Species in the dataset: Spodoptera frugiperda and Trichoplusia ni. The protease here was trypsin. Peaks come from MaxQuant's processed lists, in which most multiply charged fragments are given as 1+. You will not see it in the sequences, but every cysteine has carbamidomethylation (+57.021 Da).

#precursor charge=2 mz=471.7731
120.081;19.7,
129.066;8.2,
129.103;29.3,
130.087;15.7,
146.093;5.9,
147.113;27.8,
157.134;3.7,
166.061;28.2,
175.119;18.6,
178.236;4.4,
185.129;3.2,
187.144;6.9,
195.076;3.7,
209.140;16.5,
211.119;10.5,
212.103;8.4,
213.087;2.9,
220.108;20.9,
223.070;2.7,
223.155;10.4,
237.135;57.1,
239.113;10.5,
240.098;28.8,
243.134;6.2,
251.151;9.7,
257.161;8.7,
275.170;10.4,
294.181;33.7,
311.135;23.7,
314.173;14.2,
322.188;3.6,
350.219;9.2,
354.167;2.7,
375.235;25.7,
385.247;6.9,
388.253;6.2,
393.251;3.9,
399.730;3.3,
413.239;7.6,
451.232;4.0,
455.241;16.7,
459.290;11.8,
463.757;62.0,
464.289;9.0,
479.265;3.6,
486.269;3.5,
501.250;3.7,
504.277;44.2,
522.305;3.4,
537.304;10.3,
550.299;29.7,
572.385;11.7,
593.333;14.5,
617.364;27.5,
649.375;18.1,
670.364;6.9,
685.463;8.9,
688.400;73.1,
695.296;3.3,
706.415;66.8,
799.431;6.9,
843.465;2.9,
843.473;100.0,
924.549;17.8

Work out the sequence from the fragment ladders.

Since the precursor at m/z 471.7731 has charge 2+, its neutral mass is 941.532 Da.

From a start of water plus a proton (19.018), the y ions read from the C-terminal end:
y1 147.113: +128.095 = K
y2 294.181: +147.068 = F
y3 393.251: +99.070 = V
y4 464.289: +71.038 = A
y5 593.333: +129.044 = E
y6 706.415: +113.082 = L/I
y7 843.473: +137.058 = H
The last y ion falls 99.07 short of MH+, which corresponds to V

Beginning at a proton (1.007), read the b ions from the N-terminus:
b2 237.135: +236.128 = a gap that fits H + V (order open)
b3 350.219: +113.084 = L/I
b4 479.265: +129.046 = E
b5 550.299: +71.034 = A
b6 649.375: +99.076 = V
Last b ion to MH+ minus water: 275.15 = a gap that fits F + K (order open)

Peptide: VHIEAVFK | calculated mass: 941.533 Da. The mass differences alone cannot distinguish L from I.

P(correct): 99%
Explained peaks:
- y7, 843.473
- y6-H2O, 688.400
- y6, 706.415
- b2, 237.135
- y2, 294.181
- b5, 550.299
- y1-H2O, 129.103
- y1, 147.113
- imm F, 120.081
- b6, 649.375
- a2, 209.140
- y1-NH3, 130.087
- y5, 593.333
- IEA internal, 314.173
- HI-CO internal, 223.155
- HI internal, 251.151
- b3, 350.219
- y4, 464.289
- y7-H2O^2, 413.239
- IE internal, 243.134
- HIEA internal, 451.232
- y3, 393.251
- b4, 479.265
- a5, 522.305